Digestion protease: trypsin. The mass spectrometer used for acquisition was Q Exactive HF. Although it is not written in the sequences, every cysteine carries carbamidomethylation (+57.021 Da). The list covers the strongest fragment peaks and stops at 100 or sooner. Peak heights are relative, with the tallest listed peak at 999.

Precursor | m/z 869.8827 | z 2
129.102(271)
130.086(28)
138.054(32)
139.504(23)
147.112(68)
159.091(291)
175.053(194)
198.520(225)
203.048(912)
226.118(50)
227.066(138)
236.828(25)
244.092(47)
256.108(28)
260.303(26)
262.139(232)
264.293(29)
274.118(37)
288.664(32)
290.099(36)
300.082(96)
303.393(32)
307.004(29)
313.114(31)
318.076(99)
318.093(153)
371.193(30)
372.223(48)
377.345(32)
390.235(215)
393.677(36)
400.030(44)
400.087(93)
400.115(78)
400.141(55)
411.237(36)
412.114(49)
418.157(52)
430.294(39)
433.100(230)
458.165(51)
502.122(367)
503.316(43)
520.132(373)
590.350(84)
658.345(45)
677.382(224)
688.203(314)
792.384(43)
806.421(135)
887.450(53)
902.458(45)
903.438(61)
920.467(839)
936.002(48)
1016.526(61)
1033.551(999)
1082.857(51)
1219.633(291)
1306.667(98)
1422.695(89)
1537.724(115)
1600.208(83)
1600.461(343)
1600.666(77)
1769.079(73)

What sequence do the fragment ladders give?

The 2+ precursor ion, m/z 869.8827, has neutral mass 1737.751 Da.

Beginning at water plus a proton (19.018), read the y ions from the C-terminus:
y1 147.112: +128.094 = K
y2 262.139: +115.027 = D
y3 390.235: +128.096 = K
y4 503.316: +113.081 = L/I
y5 590.350: +87.034 = S
y6 677.382: +87.032 = S
y7 806.421: +129.039 = E
y8 920.467: +114.046 = N
y9 1033.551: +113.084 = L/I
y10 1219.633: +186.082 = W
y11 1306.667: +87.034 = S
The gap from the last y ion to the whole peptide (MH+) is 432.09, which corresponds to a gap, not read here

b series | from N-terminus | start H+ (1.007):
b 203.048: +202.041 = a mass that would fit D + S
b 318.076: +115.028 = D
b 433.100: +115.024 = D
b 520.132: +87.032 = S

That gives [202.041 Da]DDSWLNESSLKDK; these steps do not settle the rest. L is written for L/I.

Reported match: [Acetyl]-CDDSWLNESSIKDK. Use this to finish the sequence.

202.041: [Acetyl]-C[Carbamidomethyl], 202.041 by calculation
Peptide mass: 1737.752 Da (calculated).

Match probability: 99%
Peak labels: 147.11 = y1+ +K, 262.14 = y2+ +D, 390.24 = y3+ +K, 503.32 = y4+ +I, 590.35 = y5+ +S, 677.38 = y6+ +S, 806.42 = y7+ +E, 920.47 = y8+ +N, 1033.55 = y9+ +L, 1219.63 = y10+ +W, 1306.67 = y11+ +S, 203.05 = b1+ +[Acetyl]-C, 318.08 = b2+ +D, 433.10 = b3+ +D, 520.13 = b4+ +S, 129.10 = y1-H2O+, 130.09 = y1-NH3+, 372.22 = y3-H2O+, 902.46 = y8-H2O+, 903.44 = y8-NH3+, 1016.53 = y9-NH3+, 502.12 = b4-H2O+, 688.20 = b5-H2O+, 175.05 = a1+, 244.09 = internal-NE, 256.11 = internal-SW-H2O, 274.12 = internal-SW, 300.08 = internal-DDS-H2O, 318.09 = internal-DDS, 418.16 = internal-NESS, 159.09 = Imm-W